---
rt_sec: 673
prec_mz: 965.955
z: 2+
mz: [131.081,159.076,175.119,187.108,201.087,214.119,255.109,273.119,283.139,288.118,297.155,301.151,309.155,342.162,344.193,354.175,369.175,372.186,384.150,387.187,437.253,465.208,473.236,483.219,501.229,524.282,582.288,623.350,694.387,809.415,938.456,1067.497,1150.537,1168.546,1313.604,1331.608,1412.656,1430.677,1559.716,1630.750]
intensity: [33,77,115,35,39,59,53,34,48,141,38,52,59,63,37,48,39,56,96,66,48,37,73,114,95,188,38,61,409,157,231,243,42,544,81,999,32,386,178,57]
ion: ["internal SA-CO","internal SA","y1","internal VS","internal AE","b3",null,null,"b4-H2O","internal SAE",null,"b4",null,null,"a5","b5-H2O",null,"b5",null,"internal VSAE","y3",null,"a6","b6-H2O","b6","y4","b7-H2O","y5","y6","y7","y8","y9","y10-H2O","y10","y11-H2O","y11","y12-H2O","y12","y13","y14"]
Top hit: GGVSAEVYTEEDAVSYVR (almost certain, 99%)
Modifications: none; Calculated mass: 1929.8956 Da; Intensity explained: 92%; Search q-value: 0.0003

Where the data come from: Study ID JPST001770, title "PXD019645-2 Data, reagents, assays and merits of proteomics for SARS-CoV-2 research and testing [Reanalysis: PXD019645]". Peptides were generated by digestion with trypsin. Acquisition was done on Orbitrap Fusion Lumos.